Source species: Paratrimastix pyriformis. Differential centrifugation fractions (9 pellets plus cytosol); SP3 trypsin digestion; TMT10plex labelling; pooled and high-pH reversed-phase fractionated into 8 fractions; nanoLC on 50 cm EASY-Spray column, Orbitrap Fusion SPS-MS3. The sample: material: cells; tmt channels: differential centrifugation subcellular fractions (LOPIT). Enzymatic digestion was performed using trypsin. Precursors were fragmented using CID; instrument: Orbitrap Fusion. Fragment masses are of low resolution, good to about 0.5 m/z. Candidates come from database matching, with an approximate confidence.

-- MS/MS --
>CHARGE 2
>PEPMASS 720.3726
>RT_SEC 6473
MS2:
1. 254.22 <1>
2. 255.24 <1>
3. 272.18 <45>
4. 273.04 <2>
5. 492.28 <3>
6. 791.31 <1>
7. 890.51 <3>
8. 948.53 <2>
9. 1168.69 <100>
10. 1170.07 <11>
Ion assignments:
y2 +PR 272.18
y8 948.53
b2 +[TMT6plex]-FD 492.28
b6 890.51
b8 +YD 1168.69
y2-18 254.22
Top hit: [TMT6plex]-FDVEAVYDPR [0.90]
Chemical formula: C63[13C]4H99N14[15N]O20; Calculated monoisotopic mass: 1438.7295 Da; Mass error: +0.8 ppm; Matched intensity: 91%; Bonds covered: 3 of 9; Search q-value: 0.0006; Species: Paratrimastix pyriformis; Neutral mass: 1438.731 Da; Residues whose order the peaks leave open: F1-D2, V3-V6, Y7-D8, P9-R10